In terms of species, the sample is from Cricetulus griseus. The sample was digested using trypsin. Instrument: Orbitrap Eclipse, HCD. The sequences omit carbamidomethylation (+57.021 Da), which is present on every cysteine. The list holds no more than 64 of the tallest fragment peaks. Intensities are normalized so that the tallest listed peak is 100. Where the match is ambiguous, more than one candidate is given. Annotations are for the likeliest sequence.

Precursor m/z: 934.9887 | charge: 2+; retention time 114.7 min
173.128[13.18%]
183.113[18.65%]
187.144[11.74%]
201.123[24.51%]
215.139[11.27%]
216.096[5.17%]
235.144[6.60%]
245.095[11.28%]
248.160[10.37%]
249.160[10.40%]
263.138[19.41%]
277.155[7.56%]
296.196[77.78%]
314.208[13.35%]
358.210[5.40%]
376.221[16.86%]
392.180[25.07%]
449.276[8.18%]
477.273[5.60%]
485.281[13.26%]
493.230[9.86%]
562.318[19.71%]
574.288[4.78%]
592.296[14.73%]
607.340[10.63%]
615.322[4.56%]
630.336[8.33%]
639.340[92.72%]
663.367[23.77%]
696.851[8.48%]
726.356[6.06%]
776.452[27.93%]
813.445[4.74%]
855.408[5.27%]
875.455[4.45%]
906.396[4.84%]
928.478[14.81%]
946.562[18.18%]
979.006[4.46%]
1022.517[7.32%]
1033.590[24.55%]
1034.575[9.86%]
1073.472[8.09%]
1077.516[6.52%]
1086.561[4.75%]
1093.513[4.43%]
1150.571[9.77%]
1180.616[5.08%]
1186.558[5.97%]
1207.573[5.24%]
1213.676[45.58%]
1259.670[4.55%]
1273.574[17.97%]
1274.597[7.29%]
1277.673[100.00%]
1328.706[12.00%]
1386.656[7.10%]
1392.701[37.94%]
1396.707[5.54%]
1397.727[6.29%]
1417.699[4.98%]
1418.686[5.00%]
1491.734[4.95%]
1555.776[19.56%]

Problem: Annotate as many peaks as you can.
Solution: 173.128 -> a2+ | 183.113 -> b2-H2O+ | 187.144 -> int. TL-CO | 201.123 -> b2+ | 215.139 -> int. TL | 245.095 -> int. PM(+15.99) | 248.160 -> y2+ | 249.160 -> int. LY-CO | 277.155 -> int. LY | 296.196 -> b3-H2O+ | 314.208 -> b3+ | 358.210 -> y3-H2O+ | 376.221 -> y3+ | 392.180 -> int. LYD | 449.276 -> a4+ | 477.273 -> b4+ | 493.230 -> int. TLYD | 562.318 -> y5+ | 574.288 -> b5-H2O+ | 592.296 -> b5+ | 607.340 -> y12-CH4SO++ | 630.336 -> y12-H2O++ | 639.340 -> y12++ | 663.367 -> y6+ | 696.851 -> y13++ | 776.452 -> y7+ | 946.562 -> y9+ | 1033.590 -> y10+ | 1093.513 -> b10+ | 1180.616 -> y11+ | 1213.676 -> y12-CH4SO+ | 1259.670 -> y12-H2O+ | 1277.673 -> y12+ | 1328.706 -> y13-CH4SO+ | 1392.701 -> y13+ | 1555.776 -> y14+

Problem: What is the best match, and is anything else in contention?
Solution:
#1 VTLYDPM(+15.99)SGILTSVQTK	0.99